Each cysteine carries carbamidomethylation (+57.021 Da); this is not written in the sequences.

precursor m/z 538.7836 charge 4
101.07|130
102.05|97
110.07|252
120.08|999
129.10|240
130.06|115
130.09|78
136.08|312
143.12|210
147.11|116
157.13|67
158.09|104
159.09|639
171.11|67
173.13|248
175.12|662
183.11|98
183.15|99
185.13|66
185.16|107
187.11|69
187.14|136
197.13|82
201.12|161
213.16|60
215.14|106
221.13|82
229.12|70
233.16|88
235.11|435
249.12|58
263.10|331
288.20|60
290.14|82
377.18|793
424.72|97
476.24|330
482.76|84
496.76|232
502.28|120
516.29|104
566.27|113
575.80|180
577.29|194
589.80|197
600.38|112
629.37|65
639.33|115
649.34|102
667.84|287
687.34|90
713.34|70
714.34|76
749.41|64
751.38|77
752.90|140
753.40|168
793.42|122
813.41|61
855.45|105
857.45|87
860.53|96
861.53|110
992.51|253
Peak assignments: 102.05 Imm-E, 110.07 Imm-H, 143.12 internal GL-CO, 158.09 y1-NH3, 159.09 Imm-W, 171.11 internal GL, 175.12 y1, 187.11 internal VS, 201.12 a2, 229.12 b2, 290.14 y2, 377.18 y3, 476.24 y4, 496.76 b8(2+), 566.27 internal IEHW, 577.29 y5, 589.80 b9(2+), 639.33 b10(2+), 667.84 b11(2+), 687.34 y7-H2O, 752.90 b13(2+), 753.40 b13(2+) iso1, 855.45 b7, 857.45 y9-H2O, 992.51 b8
Candidate peptides:
1) LDLDRIEHWVGLGATVSDR [very high]
Monoisotopic mass: 2151.1073 Da
Explained intensity: 49%
Cleavages seen: 12 of 18
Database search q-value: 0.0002
Measured neutral mass: 2151.105 Da
Residues whose order the peaks leave open: L1-D2, L3-E7, L12-G13

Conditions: Digestion enzyme: trypsin. Precursors were fragmented using HCD; instrument: Q Exactive HF.